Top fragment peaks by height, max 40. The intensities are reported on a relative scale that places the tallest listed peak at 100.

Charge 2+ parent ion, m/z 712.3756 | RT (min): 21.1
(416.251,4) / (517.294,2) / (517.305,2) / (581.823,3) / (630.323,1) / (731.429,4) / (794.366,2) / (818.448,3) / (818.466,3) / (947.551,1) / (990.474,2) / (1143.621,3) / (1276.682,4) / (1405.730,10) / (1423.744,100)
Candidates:
#1 FDTNKSTLTPTAK (prob. 99%)
Chemical formula: C62H102N16O22
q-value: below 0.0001
Fragment assignments: y4 at 416.251 | y5 at 517.294 | y7 at 731.429 | y8 at 818.466 | y12 at 1276.682 | b7 at 794.366 | y11-18 at 1143.621 | b9-18 at 990.474 | b12-18^2 at 630.323 | precursor at 1423.744

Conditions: The sample was taken from Flavobacterium johnsoniae. Sample details: medium: CYE medium. Digest: trypsin. Data acquired on timsTOF Pro.